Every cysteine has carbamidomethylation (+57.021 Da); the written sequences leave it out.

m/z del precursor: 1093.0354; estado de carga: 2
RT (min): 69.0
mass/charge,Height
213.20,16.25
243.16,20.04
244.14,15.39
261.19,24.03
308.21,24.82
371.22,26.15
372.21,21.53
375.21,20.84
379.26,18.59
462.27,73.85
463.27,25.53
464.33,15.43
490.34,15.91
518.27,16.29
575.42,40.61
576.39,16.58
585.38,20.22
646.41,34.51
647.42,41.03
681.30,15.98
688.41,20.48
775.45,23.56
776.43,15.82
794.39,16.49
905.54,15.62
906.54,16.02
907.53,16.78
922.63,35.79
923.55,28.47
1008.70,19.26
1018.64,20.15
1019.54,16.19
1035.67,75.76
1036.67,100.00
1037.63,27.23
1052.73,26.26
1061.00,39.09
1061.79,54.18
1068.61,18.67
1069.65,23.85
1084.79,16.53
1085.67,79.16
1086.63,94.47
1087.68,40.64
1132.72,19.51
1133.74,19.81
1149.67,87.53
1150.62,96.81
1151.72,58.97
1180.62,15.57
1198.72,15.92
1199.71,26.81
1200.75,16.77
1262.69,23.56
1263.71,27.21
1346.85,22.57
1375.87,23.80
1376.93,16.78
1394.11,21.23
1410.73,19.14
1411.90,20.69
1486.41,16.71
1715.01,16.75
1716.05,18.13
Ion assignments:
y_10	1150.62
b_8	1035.67
y_4	462.27
y_10 M+1	1151.72
b_5	647.42
y_5	575.42
b_7	922.63
y_6	646.41
y_11	1263.71
b_3	371.22
y_4 M+1	463.27
y_2	261.19
y_7 or b_6	775.45
b_10-NH3	1262.69
y_3	375.21
b_8-NH3	1018.64
y_2-H2O	243.16
b_9	1132.72
y_12 or b_11	1410.73
y_5 M+1	576.39
b_4 or y_9-H2O 2+	518.27
b_8-NH3 M+1	1019.54
y_8	906.54
a_4	490.34
b_7-NH3	905.54
Suggested sequence: KIEFEQFLPM(+15.99)MQ(+0.98)AISNNK
Estimated probability: 35%
Runners-up: KIEFEQ(+0.98)FLPM(+15.99)MQAISNNK, 25%; KIEFEQFLPM(+15.99)MQAISNNK via the M+1 peak, 20%; KIEFEQ(+0.98)FLPMM(+15.99)QAISNNK, 5%
Source protein: Myosin light chain 1/3, skeletal muscle isoform (MYL1, P05976) | Measured neutral mass: 2184.056 Da

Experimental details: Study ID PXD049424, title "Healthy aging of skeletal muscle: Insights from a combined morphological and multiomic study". In terms of species, the sample is from Homo sapiens. Cryosections lysed in SDS buffer with sonication, reduced (TCEP), alkylated (IAA), S-Trap trypsin digestion; nano-LC C18 120 min gradient, DIA acquisition on Orbitrap with iRT standards; MaxQuant library-based LFQ. Sample conditions: material: skeletal muscle biopsy; clinical group: healthy (no neuromuscular disorder); extract: whole tissue protein lysate, tryptic digest. Protein cleavage by trypsin. MS2 spectra: HCD, acquired on Orbitrap Fusion Lumos. Fragments were measured at unit resolution, so match them within 0.5 m/z.